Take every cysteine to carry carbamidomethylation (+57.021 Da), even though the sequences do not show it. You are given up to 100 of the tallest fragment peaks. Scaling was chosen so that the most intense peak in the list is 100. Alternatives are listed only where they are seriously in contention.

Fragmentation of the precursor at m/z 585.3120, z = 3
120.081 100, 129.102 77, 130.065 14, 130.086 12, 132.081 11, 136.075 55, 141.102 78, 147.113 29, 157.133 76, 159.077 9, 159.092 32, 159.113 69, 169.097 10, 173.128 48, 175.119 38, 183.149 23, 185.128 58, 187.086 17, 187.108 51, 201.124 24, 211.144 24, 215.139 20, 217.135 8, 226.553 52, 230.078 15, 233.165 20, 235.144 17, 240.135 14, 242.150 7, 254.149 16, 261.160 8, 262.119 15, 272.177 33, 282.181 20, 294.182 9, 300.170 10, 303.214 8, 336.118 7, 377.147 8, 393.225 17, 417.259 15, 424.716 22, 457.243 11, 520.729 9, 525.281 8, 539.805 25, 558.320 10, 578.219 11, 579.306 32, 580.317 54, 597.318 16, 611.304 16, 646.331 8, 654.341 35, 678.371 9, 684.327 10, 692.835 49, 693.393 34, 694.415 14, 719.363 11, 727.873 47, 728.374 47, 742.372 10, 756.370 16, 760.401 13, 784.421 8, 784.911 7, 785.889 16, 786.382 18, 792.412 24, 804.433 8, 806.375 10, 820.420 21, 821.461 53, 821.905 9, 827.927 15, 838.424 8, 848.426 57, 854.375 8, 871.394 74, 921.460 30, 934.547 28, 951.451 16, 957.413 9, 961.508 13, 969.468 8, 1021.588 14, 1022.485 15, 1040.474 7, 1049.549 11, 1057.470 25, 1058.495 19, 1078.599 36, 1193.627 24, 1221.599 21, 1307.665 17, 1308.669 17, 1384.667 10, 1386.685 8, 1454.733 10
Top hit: VSIFNDGSLQIYNKR, high, 99%
Elemental formula: C78H124N22O24 | Mass error: -1.0 ppm | Bond coverage: 14 of 14 | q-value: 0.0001 | From protein: Alpha-mannosidase (Ferpe_1013, H9UC79) | Protein positions: 710-724 | Order not fixed by the main ion series: none
Fragment assignments: y(1) (175.119), y(2) (303.214), y(3) (417.259), y(4) (580.317), y(5) (693.393), y(6) (821.461), y(7) (934.547), y(8) (1021.588), y(9) (1078.599), y(9) 2+ (539.805), y(10) (1193.627), y(10) 2+ (597.318), y(11) (1307.665), y(11) 2+ (654.341), y(12) (1454.733), y(12) 2+ (727.873), y(13) 2+ (784.421), y(14) 2+ (827.927), b(2) (187.108), y(6)-NH3 (804.433), y(12)-NH3 2+ (719.363), b(2)-H2O (169.097), b(3)-H2O (282.181), a(2) (159.113), p-H2O 3+ (579.306), int(FND) (377.147), imm. F (120.081), imm. Y (136.075), y(12) 2+ 13C (728.374), y(11) 13C (1308.669)
Probable second peptide in the scan: LASVYGDKENVWAFR, charge 3, m/z 585.63; its peaks: b(2) (185.128), y(3) (393.225), y(5) (678.371), y(6) (792.412), y(7) (921.460), y(8) (1049.549), y(10) (1221.599), y(11) (1384.667)

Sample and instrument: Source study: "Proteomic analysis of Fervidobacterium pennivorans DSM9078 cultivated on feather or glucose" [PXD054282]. The sample was obtained from Fervidobacterium pennivorans DSM 9078. Recorded for this sample: strain: DSM 9078; genome: CP003260. Protease used: trypsin. The peptides were measured on Orbitrap Exploris 480.